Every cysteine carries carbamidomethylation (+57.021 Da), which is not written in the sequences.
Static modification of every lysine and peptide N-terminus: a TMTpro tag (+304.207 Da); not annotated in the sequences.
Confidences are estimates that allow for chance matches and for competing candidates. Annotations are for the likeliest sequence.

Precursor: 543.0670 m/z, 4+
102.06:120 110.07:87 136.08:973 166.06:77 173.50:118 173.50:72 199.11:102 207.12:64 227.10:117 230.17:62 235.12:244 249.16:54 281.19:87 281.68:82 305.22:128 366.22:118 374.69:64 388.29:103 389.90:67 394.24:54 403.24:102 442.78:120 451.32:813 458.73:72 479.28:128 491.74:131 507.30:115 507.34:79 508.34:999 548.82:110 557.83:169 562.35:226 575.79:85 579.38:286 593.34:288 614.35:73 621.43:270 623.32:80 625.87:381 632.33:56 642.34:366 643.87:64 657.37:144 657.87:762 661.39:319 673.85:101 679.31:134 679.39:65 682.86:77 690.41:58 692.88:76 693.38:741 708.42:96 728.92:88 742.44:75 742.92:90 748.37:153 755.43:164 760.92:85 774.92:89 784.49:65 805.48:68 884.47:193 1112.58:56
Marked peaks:
451.32: y1
508.34: y2
621.43: y3
784.49: y4
442.78: b2++
507.30: b3++
557.83: b4++
593.34: b5++
657.87: b6++
693.38: b7++
774.92: b8++
548.82: b4-H2O++
562.35: internal KE
102.06: immonium E
136.08: immonium Y
305.22: whole tag
Candidates, best first:
1) M(+15.99)KETAEAYLGK [99%]
Calculated mass: 2168.2333 Da | Explained intensity: 52% | Bond coverage: 9 of 10 | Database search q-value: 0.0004 | Protein match: Endoplasmic reticulum chaperone BiP (Hspa5, P20029) | Protein positions: 154-164 | Organism: Mus musculus | Precursor neutral mass: 2168.239 Da

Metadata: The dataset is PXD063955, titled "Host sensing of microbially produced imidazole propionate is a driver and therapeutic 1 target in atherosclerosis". This one is from Mus musculus. enzyme=trypsin. Which instrument and fragmentation? Orbitrap Fusion and HCD.